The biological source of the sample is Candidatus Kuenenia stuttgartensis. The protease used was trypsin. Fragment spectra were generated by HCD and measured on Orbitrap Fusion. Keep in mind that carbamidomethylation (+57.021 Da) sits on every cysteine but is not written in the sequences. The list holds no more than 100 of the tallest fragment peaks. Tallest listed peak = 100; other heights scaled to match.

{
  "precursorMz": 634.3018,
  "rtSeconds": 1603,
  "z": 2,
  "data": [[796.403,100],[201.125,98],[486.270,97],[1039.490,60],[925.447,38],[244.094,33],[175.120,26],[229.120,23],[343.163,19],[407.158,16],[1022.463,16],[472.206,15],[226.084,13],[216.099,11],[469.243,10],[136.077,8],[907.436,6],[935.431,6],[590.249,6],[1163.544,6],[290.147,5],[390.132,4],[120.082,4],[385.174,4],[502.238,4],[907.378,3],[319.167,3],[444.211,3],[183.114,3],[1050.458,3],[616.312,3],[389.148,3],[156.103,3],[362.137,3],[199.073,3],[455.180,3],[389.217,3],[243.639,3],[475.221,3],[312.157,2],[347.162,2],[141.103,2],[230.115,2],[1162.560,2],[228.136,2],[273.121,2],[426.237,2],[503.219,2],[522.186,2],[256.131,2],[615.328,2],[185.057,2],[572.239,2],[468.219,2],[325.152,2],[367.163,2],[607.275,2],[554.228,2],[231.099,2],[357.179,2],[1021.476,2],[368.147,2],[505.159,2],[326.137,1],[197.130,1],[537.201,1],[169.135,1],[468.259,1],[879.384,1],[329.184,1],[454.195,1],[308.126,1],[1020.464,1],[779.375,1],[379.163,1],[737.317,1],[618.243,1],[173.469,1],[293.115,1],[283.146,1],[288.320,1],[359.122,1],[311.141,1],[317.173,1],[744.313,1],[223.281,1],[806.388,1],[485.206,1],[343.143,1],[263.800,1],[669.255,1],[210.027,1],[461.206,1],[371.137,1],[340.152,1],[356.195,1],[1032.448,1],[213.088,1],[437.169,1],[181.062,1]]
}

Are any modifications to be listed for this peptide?
Nope.

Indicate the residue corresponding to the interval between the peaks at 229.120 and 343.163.
The spacing of 114.043 matches asparagine (N), whose residue mass is 114.043.

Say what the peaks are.
175.120 y1; 290.147 y2; 389.217 y3; 486.270 y4; 317.173 y5(2+); 796.403 y6; 925.447 y7; 1039.490 y8; 229.120 b2; 343.163 b3; 472.206 b4; 273.121 y2-NH3; 468.259 y4-H2O; 469.243 y4-NH3; 615.328 y5-H2O; 616.312 y5-NH3; 779.375 y6-NH3; 907.436 y7-H2O; 1021.476 y8-H2O; 1022.463 y8-NH3; 325.152 b3-H2O; 326.137 b3-NH3; 454.195 b4-H2O; 455.180 b4-NH3; 618.243 b5-NH3; 201.125 a2; 444.211 a4; 169.135 internal-PV-CO; 197.130 internal-PV; 216.099 internal-NE-CO; 226.084 internal-NE-H2O; 228.136 internal-IN; 244.094 internal-NE; 283.146 internal-YF-CO; 293.115 internal-EY; 311.141 internal-YF; 312.157 internal-PVD; 357.179 internal-INE; 389.148 internal-NEY-H2O; 407.158 internal-NEY; 554.228 internal-NEYF; 120.082 Imm-F; 136.077 Imm-Y

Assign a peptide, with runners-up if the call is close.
{"DINEYFPVDR": "99%"}

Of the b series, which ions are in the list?
b2, b3 and b4.

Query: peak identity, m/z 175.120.
m/z 175.120 is labelled y1, which refers to the last residue (R), charge 1+.

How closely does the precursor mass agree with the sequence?
The calculated m/z equals 634.3013; accordingly, the error equals +0.8 ppm.